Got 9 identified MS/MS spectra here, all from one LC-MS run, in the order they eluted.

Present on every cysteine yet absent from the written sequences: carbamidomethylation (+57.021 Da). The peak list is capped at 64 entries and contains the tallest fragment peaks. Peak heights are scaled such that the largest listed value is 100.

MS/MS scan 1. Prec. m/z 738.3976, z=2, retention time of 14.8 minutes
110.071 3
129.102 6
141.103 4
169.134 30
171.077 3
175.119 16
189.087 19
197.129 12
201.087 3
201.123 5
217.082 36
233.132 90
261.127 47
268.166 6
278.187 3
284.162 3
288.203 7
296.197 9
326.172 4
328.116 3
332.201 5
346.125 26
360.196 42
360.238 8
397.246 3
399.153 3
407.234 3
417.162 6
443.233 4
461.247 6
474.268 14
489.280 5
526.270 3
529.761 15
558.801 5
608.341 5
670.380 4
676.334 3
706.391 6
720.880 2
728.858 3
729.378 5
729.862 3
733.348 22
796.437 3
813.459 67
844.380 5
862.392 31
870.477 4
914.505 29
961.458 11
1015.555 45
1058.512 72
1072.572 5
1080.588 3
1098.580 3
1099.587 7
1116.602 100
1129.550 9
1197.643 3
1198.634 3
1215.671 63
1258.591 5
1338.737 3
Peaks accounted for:
mz,ion
175.119,y1
360.238,y3
489.280,y4
813.459,y7
407.234,y7^2+
914.505,y8
1015.555,y9
1116.602,y10
558.801,y10^2+
1215.671,y11
608.341,y11^2+
261.127,b2
360.196,b3
461.247,b4
796.437,y7-NH3
1099.587,y10-NH3
197.129,b2-CH4SO
296.197,b3-CH4SO
397.246,b4-CH4SO
443.233,b4-H2O
233.132,a2
332.201,a3
201.123,internal VT
Candidates, best first:
1. M(+15.99)IVTTTPNIEGKR (99%)

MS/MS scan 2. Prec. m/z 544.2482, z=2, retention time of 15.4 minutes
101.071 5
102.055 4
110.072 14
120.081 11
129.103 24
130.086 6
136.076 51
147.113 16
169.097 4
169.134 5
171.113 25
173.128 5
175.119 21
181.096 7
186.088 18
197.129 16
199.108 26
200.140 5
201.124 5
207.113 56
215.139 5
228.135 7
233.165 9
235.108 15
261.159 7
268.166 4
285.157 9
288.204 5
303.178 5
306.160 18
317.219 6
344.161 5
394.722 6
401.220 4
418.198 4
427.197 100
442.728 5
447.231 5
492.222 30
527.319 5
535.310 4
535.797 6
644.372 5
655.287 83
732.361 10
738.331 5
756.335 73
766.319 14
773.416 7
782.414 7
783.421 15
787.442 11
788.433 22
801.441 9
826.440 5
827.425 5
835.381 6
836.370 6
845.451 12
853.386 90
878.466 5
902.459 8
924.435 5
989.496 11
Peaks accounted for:
mz,ion
175.119,y1
306.160,y2
492.222,y4
655.287,y5
756.335,y6
853.386,y7
427.197,y7^2+
235.108,b2
738.331,y6-H2O
835.381,y7-H2O
207.113,a2
169.097,internal AP
171.113,internal PT-CO
181.096,internal PT-H2O
199.108,internal PT
102.055,E immonium
136.076,Y immonium
Candidates, best first:
1. YAPTYGEMR (99%)

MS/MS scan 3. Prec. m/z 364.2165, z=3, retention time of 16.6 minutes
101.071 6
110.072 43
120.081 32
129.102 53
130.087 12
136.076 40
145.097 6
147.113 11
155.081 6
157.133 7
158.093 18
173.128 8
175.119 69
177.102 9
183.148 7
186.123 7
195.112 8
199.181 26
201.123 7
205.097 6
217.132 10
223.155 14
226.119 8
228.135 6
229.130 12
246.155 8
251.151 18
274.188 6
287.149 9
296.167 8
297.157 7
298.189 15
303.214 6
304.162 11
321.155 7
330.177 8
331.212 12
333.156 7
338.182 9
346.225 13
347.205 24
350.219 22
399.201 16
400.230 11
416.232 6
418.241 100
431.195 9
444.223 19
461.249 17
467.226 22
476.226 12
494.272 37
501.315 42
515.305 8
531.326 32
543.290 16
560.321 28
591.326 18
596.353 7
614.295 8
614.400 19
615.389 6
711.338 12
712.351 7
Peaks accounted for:
mz,ion
175.119,y1
246.155,y2
347.205,y3
418.241,y4
531.326,y5
186.123,b2
461.249,b4
560.321,b5
158.093,y1-NH3
229.130,y2-NH3
330.177,y3-NH3
400.230,y4-H2O
444.223,b4-NH3
543.290,b5-NH3
333.156,internal GFQ
101.071,Q immonium
120.081,F immonium
Candidates, best first:
1. KGFQVLATAR (99%)

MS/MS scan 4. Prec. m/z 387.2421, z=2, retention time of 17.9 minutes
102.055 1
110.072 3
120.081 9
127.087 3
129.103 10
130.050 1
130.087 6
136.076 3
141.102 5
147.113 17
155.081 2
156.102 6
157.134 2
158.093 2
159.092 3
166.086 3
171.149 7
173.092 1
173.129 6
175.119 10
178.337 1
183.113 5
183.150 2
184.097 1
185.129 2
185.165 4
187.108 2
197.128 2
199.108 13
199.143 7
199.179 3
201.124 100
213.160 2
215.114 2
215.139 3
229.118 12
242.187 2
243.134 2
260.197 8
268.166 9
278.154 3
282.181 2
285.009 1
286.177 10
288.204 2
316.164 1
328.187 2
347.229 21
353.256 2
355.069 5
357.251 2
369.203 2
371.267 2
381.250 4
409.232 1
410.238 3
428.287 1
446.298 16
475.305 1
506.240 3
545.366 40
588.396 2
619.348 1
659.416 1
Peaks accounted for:
mz,ion
147.113,y1
260.197,y2
347.229,y3
446.298,y4
545.366,y5
229.118,b2
328.187,b3
129.103,y1-H2O
130.087,y1-NH3
242.187,y2-H2O
428.287,y4-H2O
215.139,y4-NH3^2+
201.124,a2
171.149,internal VV-CO
185.165,internal IV-CO
187.108,internal VS
199.143,internal VV
213.160,internal IV
268.166,internal VVS-H2O
286.177,internal VVS
Candidates, best first:
1. DIVVSIK (98%)

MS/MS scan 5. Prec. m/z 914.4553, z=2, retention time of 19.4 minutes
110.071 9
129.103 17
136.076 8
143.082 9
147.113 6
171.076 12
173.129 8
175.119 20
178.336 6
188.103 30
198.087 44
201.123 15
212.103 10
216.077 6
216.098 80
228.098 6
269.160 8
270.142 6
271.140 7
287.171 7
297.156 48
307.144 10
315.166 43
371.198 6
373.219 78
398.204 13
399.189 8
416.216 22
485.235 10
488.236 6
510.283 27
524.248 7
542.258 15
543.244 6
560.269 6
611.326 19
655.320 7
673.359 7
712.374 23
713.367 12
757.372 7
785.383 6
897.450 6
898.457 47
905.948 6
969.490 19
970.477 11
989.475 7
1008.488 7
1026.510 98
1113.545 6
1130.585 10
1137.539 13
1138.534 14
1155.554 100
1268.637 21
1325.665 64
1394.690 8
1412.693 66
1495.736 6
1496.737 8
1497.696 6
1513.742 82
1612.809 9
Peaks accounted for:
mz,ion
175.119,y1
373.219,y3
510.283,y4
611.326,y5
712.374,y6
898.457,y7
969.490,y8
1026.510,y9
1155.554,y10
1268.637,y11
1325.665,y12
1412.693,y13
1513.742,y14
757.372,y14^2+
1612.809,y15
216.098,b2
315.166,b3
416.216,b4
560.269,b6
673.359,b7
1137.539,y10-H2O
1138.534,y10-NH3
1394.690,y13-H2O
1495.736,y14-H2O
198.087,b2-H2O
297.156,b3-H2O
398.204,b4-H2O
399.189,b4-NH3
485.235,b5-H2O
542.258,b6-H2O
543.244,b6-NH3
188.103,a2
287.171,a3
905.948,precursor-NH3^2+
173.129,internal TV-CO
201.123,internal TV
110.071,H immonium
1496.737,y14-H2O iso1
Candidates, best first:
1. NTVTSGIEGAWTTHPTR (99%)

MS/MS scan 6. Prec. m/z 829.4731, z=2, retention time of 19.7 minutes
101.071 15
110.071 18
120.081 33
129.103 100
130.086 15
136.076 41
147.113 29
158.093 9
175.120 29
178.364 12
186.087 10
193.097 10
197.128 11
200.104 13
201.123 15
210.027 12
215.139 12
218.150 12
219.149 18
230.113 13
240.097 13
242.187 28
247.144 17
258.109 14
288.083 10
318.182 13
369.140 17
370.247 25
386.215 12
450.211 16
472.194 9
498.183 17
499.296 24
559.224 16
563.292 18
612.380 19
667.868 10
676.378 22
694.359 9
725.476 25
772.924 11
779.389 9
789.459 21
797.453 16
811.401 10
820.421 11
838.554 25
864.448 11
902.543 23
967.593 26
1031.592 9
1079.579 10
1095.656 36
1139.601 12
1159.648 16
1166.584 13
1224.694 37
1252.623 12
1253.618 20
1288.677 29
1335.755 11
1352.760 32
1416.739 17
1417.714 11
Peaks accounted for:
mz,ion
175.120,y1
450.211,y3
563.292,y4
676.378,y5
789.459,y6
902.543,y7
1031.592,y8
1159.648,y9
1288.677,y10
1416.739,y11
772.924,y12^2+
242.187,b2
370.247,b3
499.296,b4
1095.656,b9
158.093,y1-NH3
386.215,y3-CH4SO
612.380,y5-CH4SO
838.554,y7-CH4SO
967.593,y8-CH4SO
1224.694,y10-CH4SO
101.071,Q immonium
Candidates, best first:
1. LKQEQELLIIQM(+15.99)R (99%)

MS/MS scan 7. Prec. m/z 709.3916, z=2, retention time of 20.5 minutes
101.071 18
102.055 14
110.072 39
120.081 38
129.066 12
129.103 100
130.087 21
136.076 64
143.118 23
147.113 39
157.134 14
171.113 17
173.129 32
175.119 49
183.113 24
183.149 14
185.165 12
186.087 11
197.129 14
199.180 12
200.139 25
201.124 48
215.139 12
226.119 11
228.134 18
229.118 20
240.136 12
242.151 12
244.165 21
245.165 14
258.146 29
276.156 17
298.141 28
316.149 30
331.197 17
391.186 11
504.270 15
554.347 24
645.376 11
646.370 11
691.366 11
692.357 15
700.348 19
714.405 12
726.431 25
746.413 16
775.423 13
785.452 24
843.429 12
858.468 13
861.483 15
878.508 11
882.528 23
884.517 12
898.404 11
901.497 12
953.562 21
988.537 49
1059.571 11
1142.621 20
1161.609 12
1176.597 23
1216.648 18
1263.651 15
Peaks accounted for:
mz,ion
147.113,y1
276.156,y2
391.186,y3
504.270,y4
775.423,y7
1176.597,y10
714.405,b6
1142.621,b10
129.103,y1-H2O
130.087,y1-NH3
258.146,y2-H2O
101.071,Q immonium
102.055,E immonium
Candidates, best first:
1. KLCQLATVLDEK (90%)
Probable co-eluting peptide: VTDISEQLSLSPK, 2+, precursor 708.88. Ions: b2 201.124, y2 244.165, b3 316.149, y3 331.197, y8 901.497, y9 988.537, y11 1216.648

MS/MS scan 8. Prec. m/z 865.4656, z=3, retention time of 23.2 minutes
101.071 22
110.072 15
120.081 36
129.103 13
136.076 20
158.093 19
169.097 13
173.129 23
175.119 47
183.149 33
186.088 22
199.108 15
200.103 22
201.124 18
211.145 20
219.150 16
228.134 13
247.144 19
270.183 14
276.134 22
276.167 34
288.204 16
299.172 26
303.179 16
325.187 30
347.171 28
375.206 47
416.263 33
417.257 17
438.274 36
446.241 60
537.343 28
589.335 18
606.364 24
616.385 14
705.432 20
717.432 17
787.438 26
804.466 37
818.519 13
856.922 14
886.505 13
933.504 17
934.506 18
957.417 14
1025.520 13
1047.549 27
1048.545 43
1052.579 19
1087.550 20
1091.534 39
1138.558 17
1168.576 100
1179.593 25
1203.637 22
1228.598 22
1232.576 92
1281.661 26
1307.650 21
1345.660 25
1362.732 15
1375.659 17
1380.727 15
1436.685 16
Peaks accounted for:
mz,ion
175.119,y1
276.167,y2
1232.576,y10
1345.660,y11
247.144,b2
375.206,b3
446.241,b4
158.093,y1-NH3
1168.576,y10-CH4SO
1281.661,y11-CH4SO
1380.727,y12-CH4SO
219.150,a2
299.172,internal QAV
325.187,internal PLN
347.171,internal FQA
438.274,internal PLNL
537.343,internal PLNLV
606.364,internal PAPLNL
101.071,Q immonium
110.072,H immonium
120.081,F immonium
136.076,Y immonium
Candidates, best first:
1. VFQAVPAPLNLVIPPHM(+15.99)YLSDTR (90%)
Probable co-eluting peptide: NANDGISIAQTAEGAMNESTSILQR, 3+, precursor 864.42. Ions: b2 186.088, y2 303.179, y3 416.263, y6 717.432, y8 933.504, y9 1047.549

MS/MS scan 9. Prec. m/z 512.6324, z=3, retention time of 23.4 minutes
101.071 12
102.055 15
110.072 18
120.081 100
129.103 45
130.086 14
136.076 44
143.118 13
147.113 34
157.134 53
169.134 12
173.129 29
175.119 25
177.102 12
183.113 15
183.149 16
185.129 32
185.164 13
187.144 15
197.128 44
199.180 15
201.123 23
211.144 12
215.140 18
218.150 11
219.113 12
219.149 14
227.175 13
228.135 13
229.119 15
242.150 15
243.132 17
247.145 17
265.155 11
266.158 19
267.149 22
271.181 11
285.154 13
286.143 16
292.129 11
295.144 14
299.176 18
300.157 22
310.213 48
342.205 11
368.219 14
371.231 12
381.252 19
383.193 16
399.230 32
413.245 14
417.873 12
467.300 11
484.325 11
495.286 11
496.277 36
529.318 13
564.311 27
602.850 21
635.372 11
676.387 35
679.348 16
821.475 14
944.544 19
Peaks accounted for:
mz,ion
147.113,y1
218.150,y2
944.544,y9
529.318,y10^2+
602.850,y11^2+
676.387,y12^2+
185.129,b2
129.103,y1-H2O
130.086,y1-NH3
201.123,y2-NH3
157.134,a2
300.157,internal DLA
120.081,F immonium
Candidates, best first:
1. ALFFIDKDLAALAK (90%)

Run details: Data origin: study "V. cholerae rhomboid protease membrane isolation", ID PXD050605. Sample organism: Vibrio cholerae O1 biovar El Tor str. N16961. Membrane fractions of Vibrio cholerae wild type, a glpG deletion mutant and an rssP insertion mutant were compared by label-free proteomics. The aim was to find proteins that need the rhomboid proteases GlpG or RssP for membrane localization. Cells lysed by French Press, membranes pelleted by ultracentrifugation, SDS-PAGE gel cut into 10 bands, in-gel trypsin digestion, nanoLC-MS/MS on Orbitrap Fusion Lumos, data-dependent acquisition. Conditions of this sample: strain: N16961; material: membrane fraction; fraction: gel band 10. Digestion of the proteins employed trypsin. Spectrometer: Orbitrap Fusion Lumos.